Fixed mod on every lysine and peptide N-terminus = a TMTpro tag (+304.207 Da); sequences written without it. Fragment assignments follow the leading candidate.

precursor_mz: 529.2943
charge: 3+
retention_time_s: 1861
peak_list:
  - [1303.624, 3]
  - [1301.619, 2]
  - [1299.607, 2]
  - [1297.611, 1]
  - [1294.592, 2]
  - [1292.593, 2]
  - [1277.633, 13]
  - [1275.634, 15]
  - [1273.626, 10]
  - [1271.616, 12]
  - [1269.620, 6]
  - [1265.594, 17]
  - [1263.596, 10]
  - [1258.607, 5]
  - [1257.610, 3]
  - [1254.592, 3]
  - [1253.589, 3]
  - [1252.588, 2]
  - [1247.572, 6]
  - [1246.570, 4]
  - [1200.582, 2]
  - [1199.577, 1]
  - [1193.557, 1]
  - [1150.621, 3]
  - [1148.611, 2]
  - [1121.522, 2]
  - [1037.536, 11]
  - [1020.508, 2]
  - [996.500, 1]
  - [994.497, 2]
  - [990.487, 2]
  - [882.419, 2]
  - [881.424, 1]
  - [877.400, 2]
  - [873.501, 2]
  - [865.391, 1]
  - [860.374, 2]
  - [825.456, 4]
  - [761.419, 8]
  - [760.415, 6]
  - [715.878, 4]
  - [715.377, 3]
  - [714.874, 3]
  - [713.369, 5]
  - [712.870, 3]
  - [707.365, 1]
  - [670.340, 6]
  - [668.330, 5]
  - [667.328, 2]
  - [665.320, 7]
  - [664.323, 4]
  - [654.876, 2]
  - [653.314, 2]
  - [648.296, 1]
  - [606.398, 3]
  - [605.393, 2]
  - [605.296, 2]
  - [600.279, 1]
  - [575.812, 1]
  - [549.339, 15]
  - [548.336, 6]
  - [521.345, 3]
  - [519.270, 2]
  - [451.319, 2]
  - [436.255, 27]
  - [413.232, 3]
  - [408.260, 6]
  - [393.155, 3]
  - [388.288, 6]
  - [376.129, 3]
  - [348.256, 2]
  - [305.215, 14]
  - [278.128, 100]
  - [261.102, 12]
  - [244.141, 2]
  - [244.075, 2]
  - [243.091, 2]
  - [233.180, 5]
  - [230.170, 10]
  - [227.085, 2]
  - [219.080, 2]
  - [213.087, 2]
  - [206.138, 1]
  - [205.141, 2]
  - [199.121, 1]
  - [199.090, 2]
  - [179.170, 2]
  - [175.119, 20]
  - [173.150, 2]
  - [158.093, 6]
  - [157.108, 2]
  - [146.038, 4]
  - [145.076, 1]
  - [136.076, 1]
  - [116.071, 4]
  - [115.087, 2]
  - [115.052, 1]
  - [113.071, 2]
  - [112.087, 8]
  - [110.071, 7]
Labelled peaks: y1 +R (175.119); y2 +C (278.128); y3 +D (393.155); y4 +K (825.456); y4++ (413.232); y6 +PD (1037.536); y6++ (519.270); y7 +L (1150.621); y7++ (575.812); b1 +M (436.255); b2 +L (549.339); b4 +PD (761.419); b6++ +KD (654.876); y1-H2O (157.108); y1-NH3 (158.093); y2-NH3 (261.102); y3-NH3 (376.129); y6-NH3 (1020.508); a1 (408.260); a2 (521.345); int(PD) (213.087); int(DK) (548.336); int(PDKD) (760.415); Imm-R-NH3 (112.087); intact tag (305.215)
Best candidate: MLPDKDCR
Posterior probability: 99%
Competing matches: none found
Modifications: only the fixed ones; Chemical formula: C55[13C]14H118N14[15N]4O19S2; Mass error: -0.2 ppm; Cleavages seen: 6 of 7; Source protein: Cofilin-1 (CFL1, P23528); Position in protein: 74-81; Species: Homo sapiens; Precursor neutral mass: 1584.861 Da; Order not fixed by the main ion series: P3-D4

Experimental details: Biological source: Homo sapiens. Sample conditions: strain: LNCaP; material: nuclear lysate. The peptides come from proteins digested with trypsin. Run on Orbitrap Exploris 480, fragmented with HCD.